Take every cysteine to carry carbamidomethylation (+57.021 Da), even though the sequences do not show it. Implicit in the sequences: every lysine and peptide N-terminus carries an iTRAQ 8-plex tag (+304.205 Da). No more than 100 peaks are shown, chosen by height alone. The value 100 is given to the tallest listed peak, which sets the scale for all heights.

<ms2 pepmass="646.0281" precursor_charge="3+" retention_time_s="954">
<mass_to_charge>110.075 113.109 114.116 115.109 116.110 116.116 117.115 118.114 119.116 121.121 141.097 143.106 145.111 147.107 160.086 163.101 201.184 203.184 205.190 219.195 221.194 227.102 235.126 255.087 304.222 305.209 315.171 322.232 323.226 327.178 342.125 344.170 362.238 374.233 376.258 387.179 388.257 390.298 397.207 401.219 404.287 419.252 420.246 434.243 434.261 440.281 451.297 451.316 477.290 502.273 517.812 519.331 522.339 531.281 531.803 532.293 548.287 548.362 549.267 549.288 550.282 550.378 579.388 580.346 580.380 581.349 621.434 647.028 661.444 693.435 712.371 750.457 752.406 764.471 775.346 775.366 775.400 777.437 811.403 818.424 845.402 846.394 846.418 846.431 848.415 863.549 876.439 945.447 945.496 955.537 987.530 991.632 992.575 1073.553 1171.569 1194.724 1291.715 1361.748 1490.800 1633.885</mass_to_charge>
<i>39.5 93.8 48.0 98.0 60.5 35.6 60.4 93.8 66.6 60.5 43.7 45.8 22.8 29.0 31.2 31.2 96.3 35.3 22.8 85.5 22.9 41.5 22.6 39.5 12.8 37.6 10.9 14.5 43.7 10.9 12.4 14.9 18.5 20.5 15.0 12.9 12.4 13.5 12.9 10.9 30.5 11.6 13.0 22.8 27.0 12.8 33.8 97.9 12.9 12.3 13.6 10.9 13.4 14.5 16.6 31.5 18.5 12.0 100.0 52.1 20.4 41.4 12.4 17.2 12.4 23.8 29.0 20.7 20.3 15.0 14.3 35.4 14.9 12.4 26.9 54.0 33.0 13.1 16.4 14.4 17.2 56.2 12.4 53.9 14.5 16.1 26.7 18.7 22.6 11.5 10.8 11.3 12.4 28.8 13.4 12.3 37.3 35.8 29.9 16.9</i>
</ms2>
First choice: EDPEAVQIEAVK [near certain]
Modifications: only the fixed ones
Elemental formula: C71[13C]14H142N20[15N]2O28
Error: -7.7 ppm
Cleavages seen: 10 of 11
Observed mass: 1935.062 Da
Stretches of unproven order: P3-E4
Annotation:
y1 451.316
y2 550.378
y3 621.434
y4 750.457
y5 863.549
b1 434.261
b2 549.288
b4 775.366
b5 846.418
b6 945.496
b7 1073.553
b2-H2O 531.281
a5 818.424
reporter 113.109
reporter 114.116
reporter 115.109
reporter 116.110
reporter 116.116
reporter 117.115
reporter 118.114
reporter 119.116
reporter 121.121

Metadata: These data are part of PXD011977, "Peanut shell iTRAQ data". Species of origin: Arachis hypogaea. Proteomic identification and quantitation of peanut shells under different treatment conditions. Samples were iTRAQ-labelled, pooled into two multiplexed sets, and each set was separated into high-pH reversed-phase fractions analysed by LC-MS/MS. Cleaved with trypsin. Data acquired on TripleTOF 5600.